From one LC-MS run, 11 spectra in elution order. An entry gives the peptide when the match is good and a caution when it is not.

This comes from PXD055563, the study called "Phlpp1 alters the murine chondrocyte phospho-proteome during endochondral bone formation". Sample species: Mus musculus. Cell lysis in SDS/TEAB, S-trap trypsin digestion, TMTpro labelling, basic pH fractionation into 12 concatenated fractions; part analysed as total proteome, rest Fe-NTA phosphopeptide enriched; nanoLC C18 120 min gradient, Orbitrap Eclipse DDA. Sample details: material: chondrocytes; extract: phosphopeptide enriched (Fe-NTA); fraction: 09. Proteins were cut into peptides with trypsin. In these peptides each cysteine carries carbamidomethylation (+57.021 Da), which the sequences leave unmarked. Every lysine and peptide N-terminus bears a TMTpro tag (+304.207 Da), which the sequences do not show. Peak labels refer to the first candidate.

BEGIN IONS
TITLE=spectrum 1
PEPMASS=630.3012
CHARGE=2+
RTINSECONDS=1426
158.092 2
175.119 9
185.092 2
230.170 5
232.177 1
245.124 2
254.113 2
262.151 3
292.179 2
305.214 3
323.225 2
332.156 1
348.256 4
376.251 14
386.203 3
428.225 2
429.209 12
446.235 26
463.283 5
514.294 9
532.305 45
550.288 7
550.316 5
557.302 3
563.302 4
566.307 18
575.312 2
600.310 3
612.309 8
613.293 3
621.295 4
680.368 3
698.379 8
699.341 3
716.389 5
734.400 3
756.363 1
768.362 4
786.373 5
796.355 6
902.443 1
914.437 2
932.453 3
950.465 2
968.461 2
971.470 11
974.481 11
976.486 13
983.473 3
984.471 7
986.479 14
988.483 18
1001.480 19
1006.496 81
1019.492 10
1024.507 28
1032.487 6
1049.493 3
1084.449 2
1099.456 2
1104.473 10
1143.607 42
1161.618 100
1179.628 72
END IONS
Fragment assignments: 158.09 is y1-NH3, 175.12 is y1, 245.12 is y2-NH3, 262.15 is y2, 305.21 is intact tag, 332.16 is y3-NH3, 348.26 is a1, 376.25 is b1, 428.23 is y4-H2O, 429.21 is y4-NH3, 446.24 is y4, 463.28 is b2, 532.31 is b3-H2O, 550.32 is b3, 612.31 is y6-H3PO4, 621.30 is prec-H2O++, 699.34 is y7-H3PO4, 716.39 is b5-H3PO4, 786.37 is y8-H3PO4, 796.36 is b5-H2O
Peptide call: ASSPS[Phospho]PSSR, probability 0.60 or ASS[Phospho]PSPSSR, probability 0.35

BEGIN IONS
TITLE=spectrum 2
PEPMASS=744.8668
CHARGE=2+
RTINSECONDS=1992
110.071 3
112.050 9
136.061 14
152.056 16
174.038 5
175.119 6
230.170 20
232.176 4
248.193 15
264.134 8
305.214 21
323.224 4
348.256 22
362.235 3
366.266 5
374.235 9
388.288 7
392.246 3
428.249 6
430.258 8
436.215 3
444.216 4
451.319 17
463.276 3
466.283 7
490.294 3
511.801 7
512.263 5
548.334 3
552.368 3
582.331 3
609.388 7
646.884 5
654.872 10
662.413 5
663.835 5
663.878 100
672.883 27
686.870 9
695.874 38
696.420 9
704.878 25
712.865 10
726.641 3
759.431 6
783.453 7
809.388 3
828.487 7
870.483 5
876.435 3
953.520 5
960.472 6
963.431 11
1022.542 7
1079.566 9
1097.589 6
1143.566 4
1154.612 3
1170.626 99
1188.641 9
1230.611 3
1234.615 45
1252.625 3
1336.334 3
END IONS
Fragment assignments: 305.21 is intact tag, 444.22 is a1, 451.32 is y1, 552.37 is y2, 609.39 is y3, 695.87 is prec-H3PO4++, 696.42 is y4, 712.87 is prec-CH4SO++, 783.45 is y5, 870.48 is y6, 953.52 is y7-CH4SO
Peptide call: S[Phospho]M[Oxidation]SSSGTK, probability 0.80 or SM[Oxidation]S[Phospho]SSGTK, probability 0.10

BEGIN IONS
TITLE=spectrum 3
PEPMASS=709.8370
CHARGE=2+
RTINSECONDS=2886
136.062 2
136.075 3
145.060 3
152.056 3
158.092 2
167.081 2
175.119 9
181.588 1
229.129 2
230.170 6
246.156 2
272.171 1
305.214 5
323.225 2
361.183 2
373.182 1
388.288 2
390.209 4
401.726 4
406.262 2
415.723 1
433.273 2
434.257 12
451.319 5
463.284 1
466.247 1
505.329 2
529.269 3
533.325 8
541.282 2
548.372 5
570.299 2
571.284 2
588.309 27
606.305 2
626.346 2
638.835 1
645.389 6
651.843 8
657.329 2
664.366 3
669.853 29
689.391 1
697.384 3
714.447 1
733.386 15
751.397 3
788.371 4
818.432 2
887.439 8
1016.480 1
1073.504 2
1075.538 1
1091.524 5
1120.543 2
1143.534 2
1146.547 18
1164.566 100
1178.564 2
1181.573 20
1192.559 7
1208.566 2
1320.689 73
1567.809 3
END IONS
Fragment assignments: 158.09 is y1-NH3, 175.12 is y1, 229.13 is y2-NH3, 246.16 is y2, 305.21 is intact tag, 373.18 is y4-NH3, 390.21 is y4, 406.26 is a1, 434.26 is b1, 505.33 is a2, 533.33 is b2, 570.30 is y6-H2O, 571.28 is y6-NH3, 588.31 is y6, 657.33 is y7-H3PO4, 664.37 is b3, 733.39 is b4-H3PO4, 788.37 is y8-H3PO4, 887.44 is y9-H3PO4, 1075.54 is b8-H3PO4
Peptide call: EVMS[Phospho]PTGSAR, probability 0.99
Elemental formula: C49[13C]7H97N14[15N]2O22PS | Theoretical neutral mass: 1417.6597 Da | Matched intensity: 25% | Order taken from the database: P5-T6, G7-S8

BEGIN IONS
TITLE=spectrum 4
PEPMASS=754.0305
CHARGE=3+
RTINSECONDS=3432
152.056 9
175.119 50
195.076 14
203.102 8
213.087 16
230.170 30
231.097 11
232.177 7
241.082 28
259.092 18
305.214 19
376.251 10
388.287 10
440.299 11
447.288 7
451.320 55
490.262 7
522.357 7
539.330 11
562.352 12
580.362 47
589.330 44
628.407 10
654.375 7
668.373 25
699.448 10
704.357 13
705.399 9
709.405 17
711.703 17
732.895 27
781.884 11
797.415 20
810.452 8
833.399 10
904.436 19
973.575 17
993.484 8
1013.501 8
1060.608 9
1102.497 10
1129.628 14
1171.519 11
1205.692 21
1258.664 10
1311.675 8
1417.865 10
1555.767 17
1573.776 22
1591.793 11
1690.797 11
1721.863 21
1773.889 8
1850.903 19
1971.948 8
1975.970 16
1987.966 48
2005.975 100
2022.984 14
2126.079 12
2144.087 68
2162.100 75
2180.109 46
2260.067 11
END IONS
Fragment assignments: 175.12 is y1, 305.21 is intact tag, 490.26 is y4, 589.33 is y5, 628.41 is b3-NH3, 699.45 is b4-NH3, 704.36 is y6, 833.40 is y7, 904.44 is y8, 973.58 is b6, 1060.61 is b7, 1102.50 is y10-H3PO4, 1129.63 is b8-H3PO4, 1258.66 is b9-H3PO4, 1573.78 is b12-H3PO4, 1773.89 is b14-H3PO4, 2260.07 is prec
Peptide call: RLAAQESS[Phospho]EAEDVTVDR, probability 0.98
Elemental formula: C83[13C]7H152N25[15N]2O38P | Theoretical neutral mass: 2259.0705 Da | Matched intensity: 22% | Order taken from the database: R1-E6, S8-E9, T14-D16

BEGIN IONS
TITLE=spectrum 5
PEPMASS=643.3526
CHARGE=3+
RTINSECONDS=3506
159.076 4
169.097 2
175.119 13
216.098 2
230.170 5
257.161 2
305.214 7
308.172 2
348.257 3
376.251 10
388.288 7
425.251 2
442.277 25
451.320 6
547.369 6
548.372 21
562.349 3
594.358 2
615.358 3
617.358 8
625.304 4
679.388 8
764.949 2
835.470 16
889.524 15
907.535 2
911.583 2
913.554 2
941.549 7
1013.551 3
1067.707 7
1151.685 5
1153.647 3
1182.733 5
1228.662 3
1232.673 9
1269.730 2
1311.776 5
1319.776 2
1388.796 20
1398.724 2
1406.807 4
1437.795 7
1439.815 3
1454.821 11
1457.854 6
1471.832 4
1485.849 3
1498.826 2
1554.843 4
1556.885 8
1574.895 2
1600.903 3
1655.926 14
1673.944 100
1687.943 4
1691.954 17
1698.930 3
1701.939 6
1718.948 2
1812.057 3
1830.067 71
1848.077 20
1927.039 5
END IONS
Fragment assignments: 175.12 is y1, 257.16 is y2-NH3, 305.21 is intact tag, 348.26 is a1, 376.25 is b1, 425.25 is y4-NH3, 442.28 is y4, 617.36 is b4, 679.39 is y7-H3PO4, 889.52 is y9-H3PO4, 913.55 is a7, 941.55 is b7, 1151.69 is b9, 1319.78 is b11, 1388.80 is b12-H3PO4, 1454.82 is y15-H3PO4, 1485.85 is b13-H3PO4, 1556.89 is b14-H3PO4
Peptide call: APSGPARPLPAS[Phospho]PAVR, probability 0.99
Elemental formula: C76[13C]7H140N23[15N]2O25P | Theoretical neutral mass: 1927.0365 Da | Matched intensity: 27% | Order taken from the database: P2-G4, P5-R7, P8-L9, P10-A11, P13-V15

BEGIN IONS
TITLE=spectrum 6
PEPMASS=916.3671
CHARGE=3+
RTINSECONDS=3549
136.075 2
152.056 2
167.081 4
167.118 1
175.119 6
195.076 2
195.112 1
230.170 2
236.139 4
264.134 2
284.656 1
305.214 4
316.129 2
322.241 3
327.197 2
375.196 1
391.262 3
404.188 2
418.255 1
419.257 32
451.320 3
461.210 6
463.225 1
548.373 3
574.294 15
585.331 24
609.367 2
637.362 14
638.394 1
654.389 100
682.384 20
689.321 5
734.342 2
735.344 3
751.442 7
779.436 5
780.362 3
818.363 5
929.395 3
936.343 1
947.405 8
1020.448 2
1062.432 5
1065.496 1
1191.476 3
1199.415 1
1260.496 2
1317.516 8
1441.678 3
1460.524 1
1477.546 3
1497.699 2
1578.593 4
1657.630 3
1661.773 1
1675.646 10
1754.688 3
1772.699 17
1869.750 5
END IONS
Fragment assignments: 167.12 is int(PP-CO), 175.12 is y1, 195.11 is int(PP), 305.21 is intact tag, 391.26 is a1, 404.19 is y4, 419.26 is b1, 461.21 is y5, 574.29 is y6, 585.33 is b3-H3PO4, 682.38 is b4-H3PO4, 689.32 is y7, 779.44 is b5-H3PO4, 780.36 is b4, 818.36 is y8, 929.40 is y9-H2O, 947.41 is y9, 1062.43 is y10, 1191.48 is y11, 1260.50 is y12-H3PO4, 1317.52 is y13-H3PO4, 1477.55 is y14-H3PO4, 1578.59 is y15-H3PO4, 1675.65 is y16-H3PO4, 1772.70 is y17-H3PO4, 1869.75 is y18-H3PO4
Peptide call: NPS[Phospho]PPPPTCGS[Phospho]EDEEDLGGGDR, probability 0.98
Elemental formula: C99[13C]7H166N28[15N]2O49P2S | Theoretical neutral mass: 2746.0791 Da | Matched intensity: 52% | Order taken from the database: P2-P4, P5-S11, G19-D21

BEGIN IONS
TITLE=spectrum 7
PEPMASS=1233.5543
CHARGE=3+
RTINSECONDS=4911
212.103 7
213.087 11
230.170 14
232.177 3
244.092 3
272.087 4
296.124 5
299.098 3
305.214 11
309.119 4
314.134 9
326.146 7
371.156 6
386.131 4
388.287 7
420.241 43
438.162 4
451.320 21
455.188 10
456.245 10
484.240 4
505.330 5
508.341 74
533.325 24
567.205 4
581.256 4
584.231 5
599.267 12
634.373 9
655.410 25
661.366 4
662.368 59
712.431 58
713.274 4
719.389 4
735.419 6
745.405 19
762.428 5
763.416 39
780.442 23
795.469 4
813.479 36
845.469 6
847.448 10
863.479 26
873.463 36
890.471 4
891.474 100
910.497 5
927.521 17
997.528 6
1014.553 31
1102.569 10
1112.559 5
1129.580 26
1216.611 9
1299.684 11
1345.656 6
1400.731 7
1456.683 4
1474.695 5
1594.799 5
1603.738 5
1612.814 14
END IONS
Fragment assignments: 212.10 is int(PN), 213.09 is int(PD), 244.09 is int(NE), 296.12 is int(PDT-H2O), 305.21 is intact tag, 314.13 is int(PDT), 326.15 is int(PNN), 371.16 is int(PDTG), 420.24 is b1, 451.32 is y1, 455.19 is int(PNNE), 484.24 is int(PDTGL), 505.33 is a2, 508.34 is y2, 533.33 is b2, 584.23 is int(PNNEE), 599.27 is int(PDTGLD), 634.37 is a3, 655.41 is y3, 662.37 is b3, 712.43 is y4, 713.27 is int(PNNEEE), 735.42 is a4, 745.41 is b4-H2O, 763.42 is b4, 795.47 is y5-H2O, 813.48 is y5, 863.48 is a5, 873.46 is b5-H2O, 891.47 is b5, 910.50 is y6-NH3, 927.52 is y6, 997.53 is y7-NH3, 1014.55 is y7, 1102.57 is b7, 1112.56 is y8-NH3, 1129.58 is y8, 1216.61 is b8, 1299.68 is y10, 1345.66 is b9, 1400.73 is y11, 1456.68 is b10-H2O, 1474.70 is b10, 1594.80 is y13-H2O, 1603.74 is b11, 1612.81 is y13
Peptide call: DLETQPNNEEENSDS[Phospho]PDTGLDSNTGFGK, probability 0.80 or DLETQPNNEEENS[Phospho]DSPDTGLDSNTGFGK, probability 0.15

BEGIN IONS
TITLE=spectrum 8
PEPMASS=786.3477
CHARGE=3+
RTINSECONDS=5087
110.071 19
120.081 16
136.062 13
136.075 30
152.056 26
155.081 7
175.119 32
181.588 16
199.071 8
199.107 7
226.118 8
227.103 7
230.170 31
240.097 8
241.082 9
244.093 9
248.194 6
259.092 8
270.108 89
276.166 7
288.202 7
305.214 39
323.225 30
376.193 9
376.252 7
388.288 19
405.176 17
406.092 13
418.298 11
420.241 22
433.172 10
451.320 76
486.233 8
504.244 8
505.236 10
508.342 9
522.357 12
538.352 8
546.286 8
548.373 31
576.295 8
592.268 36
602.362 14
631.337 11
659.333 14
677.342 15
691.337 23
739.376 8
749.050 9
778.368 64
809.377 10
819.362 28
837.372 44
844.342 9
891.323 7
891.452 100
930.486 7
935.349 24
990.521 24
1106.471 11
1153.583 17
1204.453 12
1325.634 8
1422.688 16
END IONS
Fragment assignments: 136.08 is Y immonium, 155.08 is int(PG), 175.12 is y1, 244.09 is int(EN), 270.11 is int(PGD), 305.21 is intact tag, 376.19 is y3, 420.24 is b1, 433.17 is int(PGDY), 505.24 is y4, 576.30 is b3-H3PO4, 592.27 is y5, 677.34 is b4-H3PO4, 691.34 is y6, 778.37 is y7, 837.37 is b5-H3PO4, 891.45 is y8, 935.35 is b5, 990.52 is y9, 1106.47 is b8-H3PO4, 1153.58 is y10, 1204.45 is b8, 1325.63 is y12, 1422.69 is y13
Peptide call: DSS[Phospho]TCPGDYVLSVSENSR, probability 0.50 or DS[Phospho]STCPGDYVLSVSENSR, probability 0.35 or DSST[Phospho]CPGDYVLSVSENSR, probability 0.10

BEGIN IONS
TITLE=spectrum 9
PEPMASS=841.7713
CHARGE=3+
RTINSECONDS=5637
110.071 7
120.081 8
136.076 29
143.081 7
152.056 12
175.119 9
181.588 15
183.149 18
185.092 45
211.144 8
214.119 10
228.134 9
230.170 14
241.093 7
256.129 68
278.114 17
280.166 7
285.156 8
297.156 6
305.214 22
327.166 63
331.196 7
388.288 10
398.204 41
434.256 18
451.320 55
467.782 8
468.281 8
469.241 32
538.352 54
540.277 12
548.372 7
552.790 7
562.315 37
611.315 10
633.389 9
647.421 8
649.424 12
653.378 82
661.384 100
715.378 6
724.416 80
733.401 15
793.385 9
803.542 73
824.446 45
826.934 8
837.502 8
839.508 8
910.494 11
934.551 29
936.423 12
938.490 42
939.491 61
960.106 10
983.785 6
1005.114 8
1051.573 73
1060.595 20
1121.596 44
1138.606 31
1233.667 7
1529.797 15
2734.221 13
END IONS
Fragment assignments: 136.08 is Y immonium, 183.15 is int(PL-CO), 211.14 is int(PL), 228.13 is int(QV), 278.11 is int(YN), 285.16 is int(ING), 305.21 is intact tag, 434.26 is b1, 451.32 is y1, 467.78 is y6++, 468.28 is y6++ iso1, 538.35 is y2, 562.32 is b2, 633.39 is a3, 653.38 is y3, 661.38 is b3, 724.42 is y4, 824.45 is b4, 837.50 is y5, 910.49 is a5, 934.55 is y6, 938.49 is b5, 1051.57 is b6, 1060.60 is y8-H3PO4, 1138.61 is b7
Peptide call: EQVYNISINGS[Phospho]PLADSK, probability 0.99
Elemental formula: C95[13C]14H178N23[15N]4O38P | Theoretical neutral mass: 2522.2915 Da | Matched intensity: 53% | Order taken from the database: I8-S11

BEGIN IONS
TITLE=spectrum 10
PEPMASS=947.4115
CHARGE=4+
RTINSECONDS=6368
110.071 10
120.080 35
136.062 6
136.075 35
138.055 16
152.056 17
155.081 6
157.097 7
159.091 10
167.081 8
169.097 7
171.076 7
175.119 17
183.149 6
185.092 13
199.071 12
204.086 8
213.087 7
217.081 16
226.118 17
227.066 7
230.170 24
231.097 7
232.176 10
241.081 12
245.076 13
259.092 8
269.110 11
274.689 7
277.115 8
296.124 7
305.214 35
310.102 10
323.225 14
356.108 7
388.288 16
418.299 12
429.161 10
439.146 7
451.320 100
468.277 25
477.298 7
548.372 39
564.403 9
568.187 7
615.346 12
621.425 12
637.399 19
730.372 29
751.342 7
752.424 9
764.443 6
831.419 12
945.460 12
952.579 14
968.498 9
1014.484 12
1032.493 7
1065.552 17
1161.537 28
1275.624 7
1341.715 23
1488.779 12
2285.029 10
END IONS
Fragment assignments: 120.08 is F immonium, 136.08 is Y immonium, 157.10 is int(PS-CO), 159.09 is W immonium, 167.08 is int(PS-H2O), 185.09 is int(PS), 199.07 is int(DT-H2O), 217.08 is int(DT), 227.07 is int(ED-H2O), 231.10 is int(EE-CO), 241.08 is int(EE-H2O), 245.08 is int(ED), 259.09 is int(EE), 305.21 is intact tag, 429.16 is int(PSED), 451.32 is y1, 468.28 is b1, 615.35 is b2, 637.40 is y2, 730.37 is b3, 752.42 is y3, 831.42 is b4, 945.46 is b5, 968.50 is y5, 1014.48 is b6-H2O, 1032.49 is b6, 1065.55 is y6, 1161.54 is b7
Peptide call: YFDTNSEIEEES[Phospho]EEDEDYIPSEDWK, probability 0.80 or YFDTNSEIEEESEEDEDY[Phospho]IPSEDWK, probability 0.20

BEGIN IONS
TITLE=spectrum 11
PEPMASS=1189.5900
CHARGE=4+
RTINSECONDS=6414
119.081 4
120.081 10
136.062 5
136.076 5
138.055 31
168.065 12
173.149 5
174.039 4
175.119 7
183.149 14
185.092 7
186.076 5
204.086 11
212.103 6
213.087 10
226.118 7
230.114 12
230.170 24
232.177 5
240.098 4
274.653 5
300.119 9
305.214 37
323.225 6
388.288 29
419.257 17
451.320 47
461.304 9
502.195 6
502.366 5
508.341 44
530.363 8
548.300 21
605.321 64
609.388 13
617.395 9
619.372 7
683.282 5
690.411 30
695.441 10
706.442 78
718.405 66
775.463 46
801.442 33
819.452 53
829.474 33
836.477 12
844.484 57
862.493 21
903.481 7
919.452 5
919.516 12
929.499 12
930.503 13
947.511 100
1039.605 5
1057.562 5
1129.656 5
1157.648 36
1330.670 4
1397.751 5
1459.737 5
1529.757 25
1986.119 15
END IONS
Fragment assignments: 120.08 is F immonium, 185.09 is int(SP), 212.10 is int(TQ-H2O), 213.09 is int(PD), 226.12 is int(QP), 230.11 is int(TQ), 300.12 is int(PDS), 305.21 is intact tag, 419.26 is b1, 451.32 is y1, 502.20 is int(PMGTD), 502.37 is int(PK-CO), 508.34 is y2, 530.36 is int(PK), 548.30 is b2, 605.32 is b3, 609.39 is y3, 617.40 is int(SPK), 690.41 is a4, 706.44 is y4, 718.41 is b4, 775.46 is y5-H3PO4, 801.44 is b5-H2O, 819.45 is b5, 829.47 is int(PDSPK), 862.49 is y6-H3PO4, 919.52 is a6, 929.50 is b6-H2O, 930.50 is b6-H2O iso1, 947.51 is b6, 1129.66 is a8, 1157.65 is b8, 1986.12 is b13
Peptide call: NEGITQPLPDSPKPMGTDQAIDALSSDFTCSS[Phospho]PTGK, probability 0.85
Elemental formula: C182[13C]21H328N45[15N]6O72PS2 | Theoretical neutral mass: 4754.3278 Da | Matched intensity: 72% | Order taken from the database: P7-L8, P9-K13, P14-S32